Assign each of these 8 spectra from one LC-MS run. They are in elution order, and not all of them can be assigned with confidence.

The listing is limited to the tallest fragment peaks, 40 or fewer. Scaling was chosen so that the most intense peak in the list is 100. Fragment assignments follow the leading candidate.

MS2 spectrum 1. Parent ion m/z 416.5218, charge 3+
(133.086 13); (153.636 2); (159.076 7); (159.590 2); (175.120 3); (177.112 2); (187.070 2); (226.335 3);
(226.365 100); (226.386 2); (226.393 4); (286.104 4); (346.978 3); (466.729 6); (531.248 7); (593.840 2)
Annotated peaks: nothing assigned
Interpretation: unidentified

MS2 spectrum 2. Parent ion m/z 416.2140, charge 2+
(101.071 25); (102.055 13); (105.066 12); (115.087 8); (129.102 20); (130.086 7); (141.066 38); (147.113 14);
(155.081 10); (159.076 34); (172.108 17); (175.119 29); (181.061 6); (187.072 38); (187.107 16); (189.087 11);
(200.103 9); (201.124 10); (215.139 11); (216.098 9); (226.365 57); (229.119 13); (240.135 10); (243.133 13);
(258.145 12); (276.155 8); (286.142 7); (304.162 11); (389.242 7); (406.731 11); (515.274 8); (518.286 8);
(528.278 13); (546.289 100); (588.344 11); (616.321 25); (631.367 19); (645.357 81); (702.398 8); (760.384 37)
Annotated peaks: y_1 = 175.119, y_2 = 304.162, y_4 = 546.289, y_5 = 645.357, y_6 = 760.384, b_2 = 187.072, b_3 = 286.142, y_4-H2O = 528.278, a_2 = 159.076, a_3 = 258.145, int(VE-CO) = 201.124, int(EL-CO) = 215.139, int(VE) = 229.119, int(EL) = 243.133, imm(E) = 102.055
Interpretation: ADVELER
Confidence in the match: 80%
Close rivals: anything else (20%)

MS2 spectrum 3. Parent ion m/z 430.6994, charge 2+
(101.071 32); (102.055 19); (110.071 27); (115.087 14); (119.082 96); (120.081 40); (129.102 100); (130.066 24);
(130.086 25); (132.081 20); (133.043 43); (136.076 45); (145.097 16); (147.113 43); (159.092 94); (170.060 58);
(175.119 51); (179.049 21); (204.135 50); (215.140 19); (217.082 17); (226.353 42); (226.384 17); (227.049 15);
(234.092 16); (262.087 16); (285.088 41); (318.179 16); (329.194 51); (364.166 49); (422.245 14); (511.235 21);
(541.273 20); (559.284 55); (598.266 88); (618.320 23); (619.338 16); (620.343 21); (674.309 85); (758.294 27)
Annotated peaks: y_1 = 175.119, y_3 = 329.194, y_5 = 559.284, y_6 = 674.309, y_5-H2O = 541.273, imm(E) = 102.055, imm(W) = 159.092
Interpretation: WDETPGR
Confidence in the match: 80%
Close rivals: anything else (20%)

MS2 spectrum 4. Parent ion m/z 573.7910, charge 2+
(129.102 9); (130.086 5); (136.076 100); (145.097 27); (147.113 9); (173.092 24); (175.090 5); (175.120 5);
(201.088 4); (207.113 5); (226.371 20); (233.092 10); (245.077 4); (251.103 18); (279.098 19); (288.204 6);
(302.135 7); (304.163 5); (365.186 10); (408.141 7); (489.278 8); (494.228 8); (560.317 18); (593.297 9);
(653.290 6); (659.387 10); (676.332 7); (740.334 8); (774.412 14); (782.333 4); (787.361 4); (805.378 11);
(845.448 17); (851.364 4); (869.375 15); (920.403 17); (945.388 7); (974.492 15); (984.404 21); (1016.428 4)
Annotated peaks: nothing assigned
Interpretation: no confident match
Some peaks fit a peptide that may have been co-isolated: YDEM[+15.9949]VESMK, charge 2, m/z 574.24; its peaks: y_1 = 147.113, b_2 = 279.098, y_3 = 365.186, b_3 = 408.141, y_4 = 494.228, y_5 = 593.297, y_6 = 740.334, y_7 = 869.375, y_8 = 984.404

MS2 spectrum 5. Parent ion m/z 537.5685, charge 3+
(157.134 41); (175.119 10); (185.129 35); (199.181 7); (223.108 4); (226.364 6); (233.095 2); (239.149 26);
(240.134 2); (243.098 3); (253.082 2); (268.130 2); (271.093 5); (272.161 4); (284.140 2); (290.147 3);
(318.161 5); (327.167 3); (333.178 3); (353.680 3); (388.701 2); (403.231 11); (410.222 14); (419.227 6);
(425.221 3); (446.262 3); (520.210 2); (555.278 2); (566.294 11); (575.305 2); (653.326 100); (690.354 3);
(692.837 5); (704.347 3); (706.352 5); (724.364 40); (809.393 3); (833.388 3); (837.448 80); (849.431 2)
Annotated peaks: y_3 = 333.178, y_4 = 446.262, y_5 = 575.305, y_6 = 704.347, y_7 = 833.388, a_2 = 233.095
Interpretation: MEKEEMEEELGEK
Confidence in the match: 90%

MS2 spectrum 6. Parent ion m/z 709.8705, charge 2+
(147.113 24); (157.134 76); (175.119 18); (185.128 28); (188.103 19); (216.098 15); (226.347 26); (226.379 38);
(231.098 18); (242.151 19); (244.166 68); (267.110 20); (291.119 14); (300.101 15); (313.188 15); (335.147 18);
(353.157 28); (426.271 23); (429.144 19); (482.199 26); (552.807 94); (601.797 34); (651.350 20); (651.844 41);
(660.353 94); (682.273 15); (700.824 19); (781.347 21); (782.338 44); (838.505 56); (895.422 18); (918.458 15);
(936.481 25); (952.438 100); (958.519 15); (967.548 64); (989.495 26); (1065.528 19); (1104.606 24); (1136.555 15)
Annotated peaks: nothing assigned
Interpretation: none found

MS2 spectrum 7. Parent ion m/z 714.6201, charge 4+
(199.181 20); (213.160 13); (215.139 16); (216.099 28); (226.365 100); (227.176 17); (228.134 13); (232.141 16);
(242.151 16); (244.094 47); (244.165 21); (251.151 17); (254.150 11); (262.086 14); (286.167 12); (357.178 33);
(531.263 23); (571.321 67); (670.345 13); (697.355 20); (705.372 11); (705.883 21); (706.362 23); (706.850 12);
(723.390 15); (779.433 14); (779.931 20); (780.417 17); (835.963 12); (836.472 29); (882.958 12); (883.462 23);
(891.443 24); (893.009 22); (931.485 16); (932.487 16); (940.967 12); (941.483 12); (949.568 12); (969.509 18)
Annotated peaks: nothing assigned
Interpretation: unknown

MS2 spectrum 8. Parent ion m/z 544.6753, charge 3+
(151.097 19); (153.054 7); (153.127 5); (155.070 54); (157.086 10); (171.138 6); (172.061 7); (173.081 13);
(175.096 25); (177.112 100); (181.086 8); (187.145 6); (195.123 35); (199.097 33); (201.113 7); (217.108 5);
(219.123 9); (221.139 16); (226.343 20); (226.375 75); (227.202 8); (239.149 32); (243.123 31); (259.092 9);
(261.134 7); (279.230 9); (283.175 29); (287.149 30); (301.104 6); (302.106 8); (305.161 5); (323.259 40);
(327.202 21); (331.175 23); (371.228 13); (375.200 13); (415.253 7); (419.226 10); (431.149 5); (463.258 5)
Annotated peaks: nothing assigned
Interpretation: none found

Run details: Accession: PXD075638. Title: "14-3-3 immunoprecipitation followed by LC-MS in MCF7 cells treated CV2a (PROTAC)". This one is from Homo sapiens. The proteins underwent trypsin digestion. Fragmentation was carried out by HCD, with Orbitrap Exploris 480 as the instrument.